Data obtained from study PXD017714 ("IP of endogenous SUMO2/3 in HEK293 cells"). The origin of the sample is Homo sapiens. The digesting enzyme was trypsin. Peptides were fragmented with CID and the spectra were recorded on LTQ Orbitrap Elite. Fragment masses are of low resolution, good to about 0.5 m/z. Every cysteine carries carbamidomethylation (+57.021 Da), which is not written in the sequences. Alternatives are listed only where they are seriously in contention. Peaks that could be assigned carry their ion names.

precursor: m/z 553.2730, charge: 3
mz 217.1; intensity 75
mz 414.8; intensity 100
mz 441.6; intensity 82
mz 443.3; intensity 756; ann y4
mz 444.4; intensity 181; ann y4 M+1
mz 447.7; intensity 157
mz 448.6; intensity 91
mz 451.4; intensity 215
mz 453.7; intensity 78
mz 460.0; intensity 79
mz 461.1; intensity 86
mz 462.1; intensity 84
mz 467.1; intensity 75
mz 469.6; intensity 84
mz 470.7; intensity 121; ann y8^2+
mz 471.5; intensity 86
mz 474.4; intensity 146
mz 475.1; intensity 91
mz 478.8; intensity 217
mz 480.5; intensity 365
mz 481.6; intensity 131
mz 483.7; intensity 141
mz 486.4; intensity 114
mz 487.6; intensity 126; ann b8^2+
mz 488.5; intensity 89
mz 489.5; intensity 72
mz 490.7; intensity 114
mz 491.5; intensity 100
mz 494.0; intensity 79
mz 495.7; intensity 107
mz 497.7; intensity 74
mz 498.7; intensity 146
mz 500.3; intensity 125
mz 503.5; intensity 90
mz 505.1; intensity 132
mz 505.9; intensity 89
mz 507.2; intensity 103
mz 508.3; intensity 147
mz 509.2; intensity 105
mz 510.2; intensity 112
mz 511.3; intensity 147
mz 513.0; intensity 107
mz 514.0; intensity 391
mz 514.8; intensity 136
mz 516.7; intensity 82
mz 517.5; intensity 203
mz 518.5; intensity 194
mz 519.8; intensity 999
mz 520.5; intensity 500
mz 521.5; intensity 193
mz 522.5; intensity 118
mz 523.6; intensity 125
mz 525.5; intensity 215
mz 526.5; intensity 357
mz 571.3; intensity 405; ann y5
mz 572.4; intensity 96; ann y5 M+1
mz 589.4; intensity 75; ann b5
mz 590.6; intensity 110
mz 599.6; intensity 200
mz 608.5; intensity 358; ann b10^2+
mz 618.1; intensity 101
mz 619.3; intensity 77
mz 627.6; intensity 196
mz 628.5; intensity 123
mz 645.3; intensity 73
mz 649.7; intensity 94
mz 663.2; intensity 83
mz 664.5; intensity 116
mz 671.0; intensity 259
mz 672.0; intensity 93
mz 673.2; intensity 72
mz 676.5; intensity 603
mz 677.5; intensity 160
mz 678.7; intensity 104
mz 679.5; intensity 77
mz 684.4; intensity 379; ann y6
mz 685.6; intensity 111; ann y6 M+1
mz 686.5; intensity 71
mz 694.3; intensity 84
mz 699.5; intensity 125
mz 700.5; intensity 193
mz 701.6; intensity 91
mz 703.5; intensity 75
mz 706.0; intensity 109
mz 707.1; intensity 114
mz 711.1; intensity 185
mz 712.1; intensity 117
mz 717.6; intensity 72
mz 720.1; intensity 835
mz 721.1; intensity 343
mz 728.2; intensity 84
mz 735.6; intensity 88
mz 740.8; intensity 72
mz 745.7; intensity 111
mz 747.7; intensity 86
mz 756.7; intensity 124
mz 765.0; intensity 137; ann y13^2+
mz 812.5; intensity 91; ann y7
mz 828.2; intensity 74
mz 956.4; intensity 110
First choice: EKDSEEQQLQPQAK
Confidence: 99%
PTMs: none; Chemical formula: C68H112N20O28; Calculated monoisotopic mass: 1656.7955 Da; Precursor mass error: +1.0 ppm; Explained intensity: 17%; Backbone bonds with an ion: 7 of 13; Protein: BCL-6 corepressor-like protein 1 (BCORL1, Q5H9F3); Stretches of unproven order: K2-E5, P11-K14